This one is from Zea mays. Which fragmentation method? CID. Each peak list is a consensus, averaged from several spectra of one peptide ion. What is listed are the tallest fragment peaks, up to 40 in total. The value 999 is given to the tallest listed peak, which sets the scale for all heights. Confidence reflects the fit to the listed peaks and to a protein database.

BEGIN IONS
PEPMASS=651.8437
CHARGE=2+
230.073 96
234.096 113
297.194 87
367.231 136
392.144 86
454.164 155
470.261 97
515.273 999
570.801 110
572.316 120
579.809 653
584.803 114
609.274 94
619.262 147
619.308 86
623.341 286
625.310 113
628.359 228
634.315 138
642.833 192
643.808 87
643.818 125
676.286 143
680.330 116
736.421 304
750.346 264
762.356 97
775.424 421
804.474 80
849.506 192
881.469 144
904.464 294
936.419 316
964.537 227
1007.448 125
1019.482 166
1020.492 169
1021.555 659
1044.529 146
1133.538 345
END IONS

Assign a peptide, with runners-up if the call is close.
- GSHGDIIFLTSR (confident, 99%)

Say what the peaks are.
y5 623.341, y6 736.421, y7 849.506, y8 964.537, y9 1021.555, y10++ 579.809, b5 454.164, b7 680.330, y10-H2O++ 570.801, precursor-H2O++ 642.833